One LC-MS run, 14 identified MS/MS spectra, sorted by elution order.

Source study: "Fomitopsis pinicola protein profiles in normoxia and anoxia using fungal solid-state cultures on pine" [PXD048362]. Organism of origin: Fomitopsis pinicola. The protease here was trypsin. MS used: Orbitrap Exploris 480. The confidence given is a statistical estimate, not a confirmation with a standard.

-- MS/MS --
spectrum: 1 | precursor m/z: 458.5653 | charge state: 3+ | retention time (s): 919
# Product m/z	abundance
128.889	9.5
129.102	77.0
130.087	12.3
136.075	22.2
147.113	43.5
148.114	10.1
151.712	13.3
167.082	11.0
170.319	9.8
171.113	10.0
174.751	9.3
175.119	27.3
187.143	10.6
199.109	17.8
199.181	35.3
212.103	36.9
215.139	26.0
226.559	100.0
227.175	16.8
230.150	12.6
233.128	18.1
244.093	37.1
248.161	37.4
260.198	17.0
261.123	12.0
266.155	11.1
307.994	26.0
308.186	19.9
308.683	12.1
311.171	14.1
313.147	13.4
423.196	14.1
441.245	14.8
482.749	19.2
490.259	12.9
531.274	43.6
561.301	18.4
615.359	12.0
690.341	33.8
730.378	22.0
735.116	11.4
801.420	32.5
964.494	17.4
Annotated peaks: y1 = 175.12; y6 = 615.36; y6^2+ = 308.19; y7 = 730.38; y8 = 801.42; y9 = 964.49; y9^2+ = 482.75; y10^2+ = 531.27; b2 = 199.11; b3 = 313.15; a2 = 171.11; internal ADG = 244.09; imm(Y) = 136.08
Peptide call: TPNPYADGGKTPR
Confidence: very strong
Modifications: none
Neutral mass: 1372.674 Da

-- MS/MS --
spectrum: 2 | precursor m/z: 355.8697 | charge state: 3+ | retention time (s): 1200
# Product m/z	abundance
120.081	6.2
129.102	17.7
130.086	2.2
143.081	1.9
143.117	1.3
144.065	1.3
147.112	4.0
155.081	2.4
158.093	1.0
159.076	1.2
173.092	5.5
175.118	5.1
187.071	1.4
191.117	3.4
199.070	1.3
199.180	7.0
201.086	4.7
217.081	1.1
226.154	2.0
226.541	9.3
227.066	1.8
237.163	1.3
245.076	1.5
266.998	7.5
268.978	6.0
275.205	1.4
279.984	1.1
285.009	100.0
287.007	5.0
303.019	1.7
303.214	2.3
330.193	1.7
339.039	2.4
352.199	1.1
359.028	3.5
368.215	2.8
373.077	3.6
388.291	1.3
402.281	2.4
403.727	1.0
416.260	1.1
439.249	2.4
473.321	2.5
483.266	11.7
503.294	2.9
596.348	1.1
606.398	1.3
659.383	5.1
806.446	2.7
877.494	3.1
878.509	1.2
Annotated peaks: y1 = 147.11; y2 = 275.21; y3 = 388.29; y5 = 606.40; b2 = 143.08; y1-H2O = 129.10; y1-NH3 = 130.09; imm(F) = 120.08
Peptide call: AADTTAFIKK
Confidence: strong
Modifications: none
Protein: Multifunctional tryptophan biosynthesis protein (FOMPIDRAFT_1045515, S8EKW2)
Neutral mass: 1064.587 Da

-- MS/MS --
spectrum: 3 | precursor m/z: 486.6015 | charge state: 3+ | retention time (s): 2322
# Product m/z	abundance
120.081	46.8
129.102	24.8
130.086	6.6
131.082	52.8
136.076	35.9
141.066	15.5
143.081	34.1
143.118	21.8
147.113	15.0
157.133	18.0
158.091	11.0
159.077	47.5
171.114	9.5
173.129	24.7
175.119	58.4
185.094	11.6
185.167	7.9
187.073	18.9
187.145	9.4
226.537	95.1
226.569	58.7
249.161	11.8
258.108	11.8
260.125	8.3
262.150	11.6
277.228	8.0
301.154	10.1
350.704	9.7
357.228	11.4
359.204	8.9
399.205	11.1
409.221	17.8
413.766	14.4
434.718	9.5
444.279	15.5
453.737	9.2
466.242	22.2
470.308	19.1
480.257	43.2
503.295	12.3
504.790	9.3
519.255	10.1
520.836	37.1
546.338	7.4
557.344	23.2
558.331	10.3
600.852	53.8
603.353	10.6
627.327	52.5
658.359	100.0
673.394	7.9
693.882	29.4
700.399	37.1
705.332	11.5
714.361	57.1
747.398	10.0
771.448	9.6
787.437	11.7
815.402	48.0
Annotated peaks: y1 = 175.12; y5 = 557.34; y6^2+ = 357.23; y7^2+ = 413.77; y8^2+ = 470.31; y9^2+ = 520.84; y10^2+ = 600.85; y11^2+ = 658.36; y12^2+ = 693.88; b2 = 143.08; b3 = 258.11; y1-NH3 = 158.09
Peptide call: AADC(+57.02)TLLRPTIAR
Confidence: very strong
Modifications: carbamidomethylation on C4
Protein: Carrier domain-containing protein (FOMPIDRAFT_1169721, S8F6C6)
Neutral mass: 1456.783 Da
Another precursor seems to contribute: SATSFAFSR (2+, m/z 487.24): b2 = 159.08; b3 = 260.13; y2 = 262.15; y3 = 409.22; y4 = 480.26; y5 = 627.33; y6 = 714.36; y7 = 815.40

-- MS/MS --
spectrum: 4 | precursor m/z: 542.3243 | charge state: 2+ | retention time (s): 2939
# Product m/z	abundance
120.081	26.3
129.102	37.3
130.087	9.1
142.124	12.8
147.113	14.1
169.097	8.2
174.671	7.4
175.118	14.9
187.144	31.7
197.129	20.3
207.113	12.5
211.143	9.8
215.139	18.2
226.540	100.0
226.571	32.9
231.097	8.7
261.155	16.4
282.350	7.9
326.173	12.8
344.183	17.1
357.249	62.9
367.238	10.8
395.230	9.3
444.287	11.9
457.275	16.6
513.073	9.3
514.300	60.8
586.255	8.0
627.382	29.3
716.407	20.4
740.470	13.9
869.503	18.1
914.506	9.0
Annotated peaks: y1 = 147.11; y3 = 261.16; y5 = 457.28; y6 = 514.30; y8 = 740.47; y9 = 869.50; b2 = 215.14; b3 = 344.18; b6 = 627.38; y1-H2O = 129.10; y1-NH3 = 130.09; b2-H2O = 197.13; b3-H2O = 326.17; a2 = 187.14; internal IGPV = 367.24
Peptide call: LTELIGPVGGK
Confidence: very strong
Modifications: none
Neutral mass: 1082.634 Da

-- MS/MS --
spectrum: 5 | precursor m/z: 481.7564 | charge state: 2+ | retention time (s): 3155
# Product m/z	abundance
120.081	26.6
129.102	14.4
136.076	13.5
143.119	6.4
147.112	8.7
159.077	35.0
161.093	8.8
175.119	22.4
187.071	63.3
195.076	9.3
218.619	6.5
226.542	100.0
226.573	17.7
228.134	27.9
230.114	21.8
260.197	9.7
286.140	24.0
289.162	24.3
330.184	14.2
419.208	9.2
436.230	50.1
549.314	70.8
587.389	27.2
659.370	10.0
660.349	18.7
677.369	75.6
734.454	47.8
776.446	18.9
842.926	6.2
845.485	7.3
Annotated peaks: y1 = 175.12; y3 = 289.16; y4 = 436.23; y4^2+ = 218.62; y5 = 549.31; y6 = 677.37; y7 = 776.45; b2 = 187.07; b3 = 286.14; y4-NH3 = 419.21; y6-NH3 = 660.35; a2 = 159.08; internal VQ = 228.13; imm(F) = 120.08
Peptide call: DAVQIFGGR
Confidence: very strong
Modifications: none
Neutral mass: 961.498 Da

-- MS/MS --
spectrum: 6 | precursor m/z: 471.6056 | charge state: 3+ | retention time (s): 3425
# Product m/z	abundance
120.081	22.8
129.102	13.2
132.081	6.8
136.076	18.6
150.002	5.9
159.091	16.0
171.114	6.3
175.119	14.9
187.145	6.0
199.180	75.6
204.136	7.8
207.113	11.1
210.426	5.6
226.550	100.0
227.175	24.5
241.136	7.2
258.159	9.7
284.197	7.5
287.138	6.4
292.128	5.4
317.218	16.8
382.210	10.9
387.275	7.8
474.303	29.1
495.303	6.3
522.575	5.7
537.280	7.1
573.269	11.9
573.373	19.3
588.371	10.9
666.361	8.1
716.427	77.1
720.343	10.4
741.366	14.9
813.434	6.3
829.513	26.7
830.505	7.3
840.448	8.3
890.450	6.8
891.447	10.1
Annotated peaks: y1 = 175.12; y3 = 387.28; y4 = 474.30; y5 = 573.37; b6 = 537.28; b8 = 741.37; b9 = 840.45; a2 = 187.15; imm(F) = 120.08
Peptide call: TIGHGAFGVVSLVR
Confidence: strong
Modifications: none
Neutral mass: 1411.795 Da

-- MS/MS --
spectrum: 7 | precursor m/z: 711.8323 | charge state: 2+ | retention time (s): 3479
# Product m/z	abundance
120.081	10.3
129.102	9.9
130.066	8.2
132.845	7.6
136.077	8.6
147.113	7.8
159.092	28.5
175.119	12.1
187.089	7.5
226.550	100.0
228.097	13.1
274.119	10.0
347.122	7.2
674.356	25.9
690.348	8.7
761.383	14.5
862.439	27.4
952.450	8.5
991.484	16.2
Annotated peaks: y1 = 147.11; y6 = 674.36; y7 = 761.38; y8 = 862.44; y9 = 991.48; y1-H2O = 129.10; b3-H2O = 228.10; internal SW = 274.12; imm(W) = 159.09
Peptide call: GTSWETSPMDIAK
Confidence: strong
Modifications: none
Protein: Probable threonine--tRNA ligase, cytoplasmic (DAEQUDRAFT_733762, A0A165KRL3)
Neutral mass: 1421.650 Da

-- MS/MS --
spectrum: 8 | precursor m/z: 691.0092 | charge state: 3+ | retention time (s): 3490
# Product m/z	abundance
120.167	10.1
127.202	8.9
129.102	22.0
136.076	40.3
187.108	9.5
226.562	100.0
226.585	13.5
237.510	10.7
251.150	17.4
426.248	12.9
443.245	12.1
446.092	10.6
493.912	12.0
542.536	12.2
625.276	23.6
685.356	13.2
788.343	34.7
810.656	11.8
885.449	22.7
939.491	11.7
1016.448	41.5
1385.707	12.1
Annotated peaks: y4 = 426.25; y6 = 685.36; y8 = 885.45; b2 = 251.15; b5 = 625.28; b6 = 788.34; b8 = 1016.45; y1-H2O = 129.10; imm(Y) = 136.08
Peptide call: HLC(+57.02)DVYLDVATVC(+57.02)VHAAK
Confidence: strong
Modifications: carbamidomethylation on C3 and carbamidomethylation on C13
Protein: Piwi domain-containing protein (FOMPIDRAFT_1026619, S8DHV9)
Neutral mass: 2070.006 Da

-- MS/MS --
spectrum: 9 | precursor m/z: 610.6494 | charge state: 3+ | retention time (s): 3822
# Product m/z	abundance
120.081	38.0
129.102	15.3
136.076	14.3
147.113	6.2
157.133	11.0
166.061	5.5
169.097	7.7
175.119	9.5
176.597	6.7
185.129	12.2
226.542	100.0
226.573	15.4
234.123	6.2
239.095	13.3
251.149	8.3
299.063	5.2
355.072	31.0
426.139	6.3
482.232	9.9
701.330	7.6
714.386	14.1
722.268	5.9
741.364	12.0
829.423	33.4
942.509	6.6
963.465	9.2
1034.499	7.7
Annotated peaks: y1 = 147.11; y5 = 714.39; y6 = 829.42; y7 = 942.51; b2 = 251.15; b7 = 741.36; y1-H2O = 129.10; imm(F) = 120.08; imm(Y) = 136.08
Peptide call: IHYGGVNFIDTYFRK
Confidence: strong
Modifications: none
Protein: Probable quinone oxidoreductase (FOMPIDRAFT_120340, S8DXX7)
Neutral mass: 1828.926 Da

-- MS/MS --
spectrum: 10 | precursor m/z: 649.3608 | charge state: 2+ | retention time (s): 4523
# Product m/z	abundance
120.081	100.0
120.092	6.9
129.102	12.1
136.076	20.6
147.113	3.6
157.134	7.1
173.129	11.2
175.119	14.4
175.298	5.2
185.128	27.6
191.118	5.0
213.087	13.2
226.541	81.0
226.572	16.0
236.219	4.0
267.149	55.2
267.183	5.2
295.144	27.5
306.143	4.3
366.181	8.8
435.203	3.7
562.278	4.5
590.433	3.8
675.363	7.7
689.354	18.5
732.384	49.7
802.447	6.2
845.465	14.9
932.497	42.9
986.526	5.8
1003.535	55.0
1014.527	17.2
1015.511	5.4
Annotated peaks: y1 = 147.11; y7 = 802.45; y9 = 1014.53; b2 = 185.13; y1-H2O = 129.10; a2 = 157.13
Peptide call: LAVPDIPTAWSK
Confidence: strong
Modifications: none
Neutral mass: 1296.707 Da
Another precursor seems to contribute: FFASLGLNC(+57.02)IR (2+, m/z 649.34): y1 = 175.12; b2 = 295.14; b3 = 366.18; y4 = 562.28; y5 = 675.36; y6 = 732.38; y7 = 845.47; y8 = 932.50; y9 = 1003.54

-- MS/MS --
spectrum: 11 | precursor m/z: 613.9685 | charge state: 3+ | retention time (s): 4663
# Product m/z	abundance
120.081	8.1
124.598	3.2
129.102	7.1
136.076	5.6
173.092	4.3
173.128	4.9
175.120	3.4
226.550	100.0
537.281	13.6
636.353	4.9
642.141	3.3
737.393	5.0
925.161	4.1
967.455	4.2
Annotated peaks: y1 = 175.12; y5 = 537.28; y6 = 636.35; y7 = 737.39; a2 = 173.09; imm(F) = 120.08
Peptide call: EASVKDMVDQTVSAFGR
Confidence: strong
Modifications: none
Protein: NAD-binding protein (FOMPIDRAFT_1117768, S8FNJ8)
Neutral mass: 1838.884 Da

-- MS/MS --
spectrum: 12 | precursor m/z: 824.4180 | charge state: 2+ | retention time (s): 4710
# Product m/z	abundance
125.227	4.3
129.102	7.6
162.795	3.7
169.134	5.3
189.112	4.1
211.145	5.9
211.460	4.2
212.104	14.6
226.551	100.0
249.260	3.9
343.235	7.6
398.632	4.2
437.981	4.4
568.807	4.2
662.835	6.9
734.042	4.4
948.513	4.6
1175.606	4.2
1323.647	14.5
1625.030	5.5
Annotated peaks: y3 = 343.24; y8 = 948.51; y11 = 1323.65; b2 = 211.15; y1-H2O = 129.10
Peptide call: IPNPDYFEDLTPVK
Confidence: strong
Modifications: none
Protein: Calnexin (FOMPIDRAFT_1040529, S8FQB4)
Neutral mass: 1646.821 Da

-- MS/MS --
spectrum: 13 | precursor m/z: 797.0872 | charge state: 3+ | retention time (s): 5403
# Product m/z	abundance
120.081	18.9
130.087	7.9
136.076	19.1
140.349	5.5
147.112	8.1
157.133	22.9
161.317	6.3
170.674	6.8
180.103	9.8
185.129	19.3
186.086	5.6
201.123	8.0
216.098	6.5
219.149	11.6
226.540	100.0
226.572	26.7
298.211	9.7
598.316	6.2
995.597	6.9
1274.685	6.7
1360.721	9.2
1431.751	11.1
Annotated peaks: y1 = 147.11; y8 = 995.60; y11 = 1360.72; y12 = 1431.75; b2 = 185.13; b3 = 298.21; y1-NH3 = 130.09; a2 = 157.13; internal NA = 186.09; internal SQ = 216.10; imm(F) = 120.08; imm(Y) = 136.08
Peptide call: AILM(+15.99)NASQLASYDFFKAELLK
Confidence: strong
Modifications: oxidation on M4
Neutral mass: 2388.240 Da

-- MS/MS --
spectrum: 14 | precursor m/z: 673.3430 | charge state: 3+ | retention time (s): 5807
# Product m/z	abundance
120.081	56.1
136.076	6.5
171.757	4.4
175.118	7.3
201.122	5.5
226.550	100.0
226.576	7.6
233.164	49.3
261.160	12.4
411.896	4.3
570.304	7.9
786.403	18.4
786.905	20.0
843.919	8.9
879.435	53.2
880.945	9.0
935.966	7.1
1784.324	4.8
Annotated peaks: y1 = 175.12; y4 = 570.30; y13^2+ = 786.40; y14^2+ = 843.92; y15^2+ = 879.44; b2 = 261.16; a2 = 233.16; imm(F) = 120.08; y13^2+ 13C = 786.91
Peptide call: FIADGVFRAELNDFFTR
Confidence: strong
Modifications: none
Protein: 40S ribosomal protein S3 (FOMPIDRAFT_1021965, S8G1W2)
Neutral mass: 2017.007 Da